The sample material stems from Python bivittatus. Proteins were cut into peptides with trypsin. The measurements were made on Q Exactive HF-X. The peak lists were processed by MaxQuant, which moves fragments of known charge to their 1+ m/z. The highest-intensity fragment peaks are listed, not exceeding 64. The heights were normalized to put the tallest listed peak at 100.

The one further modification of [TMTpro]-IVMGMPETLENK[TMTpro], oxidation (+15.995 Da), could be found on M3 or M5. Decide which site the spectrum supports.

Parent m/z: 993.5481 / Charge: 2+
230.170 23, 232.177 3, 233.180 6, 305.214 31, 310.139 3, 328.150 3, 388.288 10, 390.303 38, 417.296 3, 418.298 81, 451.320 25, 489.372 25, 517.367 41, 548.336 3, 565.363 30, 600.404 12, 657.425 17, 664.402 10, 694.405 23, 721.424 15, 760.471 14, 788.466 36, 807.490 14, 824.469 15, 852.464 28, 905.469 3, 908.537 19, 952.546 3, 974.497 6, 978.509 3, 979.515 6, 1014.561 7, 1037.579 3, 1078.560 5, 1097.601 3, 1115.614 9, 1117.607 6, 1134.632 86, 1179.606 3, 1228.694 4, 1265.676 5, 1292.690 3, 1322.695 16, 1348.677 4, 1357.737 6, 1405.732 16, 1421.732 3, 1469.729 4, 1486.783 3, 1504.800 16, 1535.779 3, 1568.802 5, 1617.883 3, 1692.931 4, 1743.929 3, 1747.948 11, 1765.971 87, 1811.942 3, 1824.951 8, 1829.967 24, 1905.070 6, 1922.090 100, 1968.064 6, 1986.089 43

It is M3, and not M5, that fits b3 at 664.402, b4 at 721.424 and y9 at 1322.695. So it is M3: [TMTpro]-IVM[Oxidation]GMPETLENK[TMTpro].

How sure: high, 99%
Identified fragments: y1 at 451.320, y2 at 565.363, y3 at 694.405, y4 at 807.490, y5 at 908.537, y6 at 1037.579, y7 at 1134.632, y8 at 1265.676, y9 at 1322.695, y10 at 1469.729, y11 at 1568.802, b1 at 418.298, b2 at 517.367, b3 at 664.402, b4 at 721.424, b5 at 852.464, b7 at 1078.560, b8 at 1179.606, b9 at 1292.690, b10 at 1421.732, b11 at 1535.779, y2-NH3 at 548.336, y7-NH3 at 1117.607, y10-CH4SO at 1405.732, y11-CH4SO at 1504.800, b3-CH4SO at 600.404, b4-CH4SO at 657.425, b5-CH4SO at 788.466, b7-CH4SO at 1014.561, b8-CH4SO at 1115.614, b9-CH4SO at 1228.694, b10-CH4SO at 1357.737, a1 at 390.303, a2 at 489.372, a5 at 824.469, precursor at 1986.089, internal PET-H2O at 310.139, internal PET at 328.150, tag ion at 305.214